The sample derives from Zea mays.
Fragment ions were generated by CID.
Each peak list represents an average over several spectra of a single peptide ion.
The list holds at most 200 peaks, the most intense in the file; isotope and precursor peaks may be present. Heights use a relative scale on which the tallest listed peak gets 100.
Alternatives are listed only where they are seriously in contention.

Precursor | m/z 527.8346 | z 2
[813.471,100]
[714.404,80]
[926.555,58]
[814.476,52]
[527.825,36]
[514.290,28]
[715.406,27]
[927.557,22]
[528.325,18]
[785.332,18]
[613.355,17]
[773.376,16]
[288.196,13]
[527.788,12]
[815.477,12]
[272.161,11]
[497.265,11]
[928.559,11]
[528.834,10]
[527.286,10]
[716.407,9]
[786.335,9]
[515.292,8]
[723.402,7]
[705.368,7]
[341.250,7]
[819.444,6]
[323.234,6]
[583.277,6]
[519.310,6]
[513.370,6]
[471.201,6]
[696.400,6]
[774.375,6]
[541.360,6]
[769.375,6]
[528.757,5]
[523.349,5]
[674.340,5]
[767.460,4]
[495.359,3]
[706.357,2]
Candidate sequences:
1. KLVTVPEIR [very high]
Chemical formula: C48H87N13O13
Calculated mass: 1053.6546 Da
Bonds covered: 6 of 8
Order taken from the database: P6-E7, I8-R9
Peak labels: 288.196 y2, 323.234 b3-H2O, 341.250 b3, 497.265 y4-NH3, 513.370 a5, 514.290 y4, 515.292 y4 isotope, 519.310 precursor-NH3++, 523.349 b5-H2O, 527.825 precursor++, 528.325 precursor++ isotope, 528.834 precursor++ 2nd isotope, 541.360 b5, 613.355 y5, 696.400 y6-H2O, 714.404 y6, 715.406 y6 isotope, 716.407 y6 2nd isotope, 767.460 b7, 813.471 y7, 814.476 y7 isotope, 815.477 y7 2nd isotope, 926.555 y8, 927.557 y8 isotope, 928.559 y8 2nd isotope